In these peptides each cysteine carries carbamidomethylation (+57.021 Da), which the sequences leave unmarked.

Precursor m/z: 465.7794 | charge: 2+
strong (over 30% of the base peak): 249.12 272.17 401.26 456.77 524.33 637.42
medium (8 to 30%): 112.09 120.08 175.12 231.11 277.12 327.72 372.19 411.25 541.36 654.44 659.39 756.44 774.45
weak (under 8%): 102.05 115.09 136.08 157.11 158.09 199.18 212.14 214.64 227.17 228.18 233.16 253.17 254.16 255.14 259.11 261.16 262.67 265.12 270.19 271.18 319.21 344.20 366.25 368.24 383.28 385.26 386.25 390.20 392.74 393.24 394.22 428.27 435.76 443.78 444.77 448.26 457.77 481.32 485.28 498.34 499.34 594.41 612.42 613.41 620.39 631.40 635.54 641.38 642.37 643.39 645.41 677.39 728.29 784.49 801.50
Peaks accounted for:
ion	m/z
y1 +R	175.12
y2 +P	272.17
y3 +L	385.26
y4 +L	498.34
y5 +F	645.41
y6 +R	801.50
y6^2+	401.26
b5	659.39
b6 +P	756.44
y1-H2O	157.11
y1-NH3	158.09
y2-H2O	254.16
y2-NH3	255.14
y6-NH3	784.49
y6-NH3^2+	392.74
b5-H2O	641.38
a1	102.05
parent-H2O^2+	456.77
int LL-CO	199.18
int LL	227.17
int FL-CO	233.16
int FL	261.16
immonium R-NH3	112.09
immonium F	120.08
Suggested sequence: ERFLLPR
Confidence: 99%
PTMs: none
Precursor mass error: -0.5 ppm
Intensity explained: 44%
Bonds covered: 6 of 6
Protein: Pleckstrin homology domain-containing family F member 1 (PLEKHF1, A0A3Q2LSN2)
Location: 189-195
Organism: Equus caballus

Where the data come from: Sample organism: Equus caballus. Recorded for this sample: material: spermatozoa (semen pellet). The proteins underwent trypsin digestion. The instrument in this experiment was Q Exactive HF; ions were fragmented by HCD.